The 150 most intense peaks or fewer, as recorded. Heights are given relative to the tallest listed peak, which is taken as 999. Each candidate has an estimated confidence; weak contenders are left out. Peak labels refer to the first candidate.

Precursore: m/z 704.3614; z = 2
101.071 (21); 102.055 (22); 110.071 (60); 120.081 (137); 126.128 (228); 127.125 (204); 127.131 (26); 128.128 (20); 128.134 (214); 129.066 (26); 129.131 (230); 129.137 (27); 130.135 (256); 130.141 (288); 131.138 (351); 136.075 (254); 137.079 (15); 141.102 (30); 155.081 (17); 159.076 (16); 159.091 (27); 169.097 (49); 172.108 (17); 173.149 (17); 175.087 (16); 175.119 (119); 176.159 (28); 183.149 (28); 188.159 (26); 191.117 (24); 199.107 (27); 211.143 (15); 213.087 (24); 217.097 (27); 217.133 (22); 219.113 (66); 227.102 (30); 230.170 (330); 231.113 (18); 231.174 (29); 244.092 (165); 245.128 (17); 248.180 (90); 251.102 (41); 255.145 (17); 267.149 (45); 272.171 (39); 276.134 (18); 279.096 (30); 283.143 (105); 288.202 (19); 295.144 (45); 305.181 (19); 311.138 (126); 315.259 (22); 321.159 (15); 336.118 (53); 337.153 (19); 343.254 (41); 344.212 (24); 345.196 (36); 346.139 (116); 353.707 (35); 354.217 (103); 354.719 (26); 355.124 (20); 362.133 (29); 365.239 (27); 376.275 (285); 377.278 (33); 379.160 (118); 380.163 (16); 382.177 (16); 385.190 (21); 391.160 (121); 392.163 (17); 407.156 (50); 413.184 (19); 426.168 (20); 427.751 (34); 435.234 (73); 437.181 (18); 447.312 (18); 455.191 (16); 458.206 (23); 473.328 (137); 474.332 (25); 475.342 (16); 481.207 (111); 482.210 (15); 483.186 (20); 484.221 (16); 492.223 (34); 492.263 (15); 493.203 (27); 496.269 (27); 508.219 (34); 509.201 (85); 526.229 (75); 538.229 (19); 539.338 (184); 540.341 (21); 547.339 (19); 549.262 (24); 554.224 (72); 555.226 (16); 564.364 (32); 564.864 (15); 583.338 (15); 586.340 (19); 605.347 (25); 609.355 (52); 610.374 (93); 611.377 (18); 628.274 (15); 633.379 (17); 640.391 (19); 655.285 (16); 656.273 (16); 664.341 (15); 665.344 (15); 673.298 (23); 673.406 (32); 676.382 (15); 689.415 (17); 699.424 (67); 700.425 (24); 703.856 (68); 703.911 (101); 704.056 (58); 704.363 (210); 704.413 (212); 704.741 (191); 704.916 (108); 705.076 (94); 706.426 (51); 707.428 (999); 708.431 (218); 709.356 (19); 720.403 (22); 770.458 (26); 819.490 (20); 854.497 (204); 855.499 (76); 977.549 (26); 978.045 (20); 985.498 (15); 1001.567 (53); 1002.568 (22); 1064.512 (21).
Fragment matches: 376.28 is y1 +K[TMT6plex] | 539.34 is y2 +Y | 610.37 is y3 +A | 707.43 is y4 +P | 854.50 is y5 +F | 427.75 is y5++ | 1001.57 is y6 +F | 244.09 is b3 +AGD | 407.16 is b4 +Y | 554.22 is b5 +F | 689.42 is y4-H2O | 101.07 is a2 | 379.16 is a4 | 526.23 is a5 | 704.36 is p++ | 141.10 is internal PA-CO | 169.10 is internal PA | 217.13 is internal FP-CO | 245.13 is internal FP | 251.10 is internal DY-CO | 267.15 is internal FF-CO | 279.10 is internal DY | 283.14 is internal YF-CO | 295.14 is internal FF | 311.14 is internal YF | 336.12 is internal GDY | 426.17 is internal DYF | 458.21 is internal YFF | 483.19 is internal GDYF | 120.08 is F immonium | 136.08 is Y immonium | 230.17 is tag ion | 126.13 is tag reporter | 127.13 is tag reporter | 127.13 is tag reporter | 128.13 is tag reporter | 128.13 is tag reporter | 129.13 is tag reporter | 129.14 is tag reporter | 130.14 is tag reporter | 130.14 is tag reporter | 131.14 is tag reporter | 137.08 is Y immonium 13C | 231.17 is tag ion 13C | 377.28 is y1 13C | 380.16 is a4 13C | 540.34 is y2 13C | 555.23 is b5 13C | 611.38 is y3 13C | 708.43 is y4 13C | 855.50 is y5 13C | 1002.57 is y6 13C
Peptide call: AGDYFFPAYK[TMT6plex], probability 0.99
Modified residues: a TMT 6/10/11-plex tag on K10 | Theoretical neutral mass: 1406.7073 Da | Bonds covered: 7 of 9 | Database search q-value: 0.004 | Order not fixed by the main ion series: A1-D3

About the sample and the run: Species sampled: Oceanidesulfovibrio marinus. Cells lysed by sonication in 8 M urea; reduced, alkylated, trypsin digested; TMT labelled, pooled; high-pH reverse-phase fractionation; nanoLC-MS/MS on Q Exactive Plus, NSI positive mode, data-dependent acquisition. Sample conditions: run type: fraction series; strain: CS1; material: cells. The proteins underwent trypsin digestion. Instrument used: Q Exactive Plus. Fragmentation used: HCD.